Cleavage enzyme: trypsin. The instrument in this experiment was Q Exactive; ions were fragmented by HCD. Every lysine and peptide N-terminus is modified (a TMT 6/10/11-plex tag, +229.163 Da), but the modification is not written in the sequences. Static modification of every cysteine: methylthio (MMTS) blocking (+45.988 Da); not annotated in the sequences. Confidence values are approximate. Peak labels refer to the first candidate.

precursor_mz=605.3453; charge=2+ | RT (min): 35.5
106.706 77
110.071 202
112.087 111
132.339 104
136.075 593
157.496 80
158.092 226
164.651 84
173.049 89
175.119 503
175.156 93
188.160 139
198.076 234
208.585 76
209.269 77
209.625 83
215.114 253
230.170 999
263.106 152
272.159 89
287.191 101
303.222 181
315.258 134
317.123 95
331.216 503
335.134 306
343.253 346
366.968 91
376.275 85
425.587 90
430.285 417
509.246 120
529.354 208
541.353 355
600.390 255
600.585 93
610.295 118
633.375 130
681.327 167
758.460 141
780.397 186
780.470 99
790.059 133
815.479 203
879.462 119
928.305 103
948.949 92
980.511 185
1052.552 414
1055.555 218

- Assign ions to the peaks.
  Imm-R-NH3 112.087
Imm-Y 136.075
y1-NH3 158.092
y1 175.119
y2-NH3 215.114
tag ion 230.170
internal VAT 272.159
a1 303.222
b1 331.216
internal GGYG 335.134
b2 430.285
y5 509.246
b3 529.354
b4 600.390
y6 610.295
y7 681.327
b6 758.460
y8 780.397
b7 815.479
y9 879.462

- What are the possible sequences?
  1. TVVATGGYGR (prob. 99%)

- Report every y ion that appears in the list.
  y1, y5, y6, y7, y8 and y9.

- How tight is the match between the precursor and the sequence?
  theoretical_mz=605.3431; error=+3.7 ppm.

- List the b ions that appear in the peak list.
  b1, b2, b3, b4, b6 and b7.

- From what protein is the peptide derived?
  Succinate dehydrogenase [ubiquinone] flavoprotein subunit, mitochondrial (SDHA, G1U7G6), residues 286 to 295.